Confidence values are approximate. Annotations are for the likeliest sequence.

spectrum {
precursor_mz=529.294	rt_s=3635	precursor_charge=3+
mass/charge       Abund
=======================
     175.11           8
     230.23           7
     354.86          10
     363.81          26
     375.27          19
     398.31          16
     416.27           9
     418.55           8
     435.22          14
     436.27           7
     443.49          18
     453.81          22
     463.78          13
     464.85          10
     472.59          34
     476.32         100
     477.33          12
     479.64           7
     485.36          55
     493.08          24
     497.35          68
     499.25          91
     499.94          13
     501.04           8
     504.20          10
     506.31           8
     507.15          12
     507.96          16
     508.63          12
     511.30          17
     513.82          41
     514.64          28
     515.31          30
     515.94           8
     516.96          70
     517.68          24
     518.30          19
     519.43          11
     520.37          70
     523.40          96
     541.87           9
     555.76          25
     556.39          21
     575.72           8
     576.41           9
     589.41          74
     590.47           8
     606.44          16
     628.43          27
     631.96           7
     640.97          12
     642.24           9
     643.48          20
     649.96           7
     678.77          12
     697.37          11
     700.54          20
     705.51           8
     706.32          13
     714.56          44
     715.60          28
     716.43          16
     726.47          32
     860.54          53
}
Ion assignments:
y1 +R: 175.11
y3 +SL: 375.27
y4 +T: 476.32
y5 +L: 589.41
y6 +H: 726.47
y6²⁺: 363.81
y8²⁺ +GC[+57.0215]: 472.59
y9²⁺ +S: 515.94
b3 +[+229.1629]-VNL: 556.39
b4 +S: 643.48
b5 +G: 700.54
b6 +C[+57.0215]: 860.54
b7²⁺ +H: 499.25
b8²⁺ +L: 555.76
b9²⁺ +T: 606.44
b10²⁺ +S: 649.96
b11²⁺ +L: 706.32
b10-H2O²⁺: 640.97
precursor-H2O³⁺: 523.40
y4 iso1: 477.33
y5 iso1: 590.47
Possible peptides:
* [+229.1629]-VNLSGC[+57.0215]HLTSLR: very strong, 99%
Mods: a TMT 6/10/11-plex tag on the N-terminus and carbamidomethylation on C6 | Formula: C64[13C]4H117N20[15N]O20S | Cleavages seen: 9 of 11 | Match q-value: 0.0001 | Protein's organism: Homo sapiens | Precursor neutral mass: 1584.860 Da | Order not shown by the fragments: V1-L3

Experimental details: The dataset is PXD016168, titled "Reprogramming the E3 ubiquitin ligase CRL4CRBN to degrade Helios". The specimen is from Homo sapiens. The sample: run type: fraction series; strain: Jurkat; material: cells; health: T-cell acute lymphoblastic leukemia cell line; time: 4 hours; tmt channels: vehicle (DMSO) x3, ALV1 1 µM, ALV2 1 µM; fraction: 8. Proteins were cut into peptides with trypsin. Instrument: Orbitrap Fusion Lumos (fragmentation by CID). Fragments were measured at unit resolution, so match them within 0.5 m/z.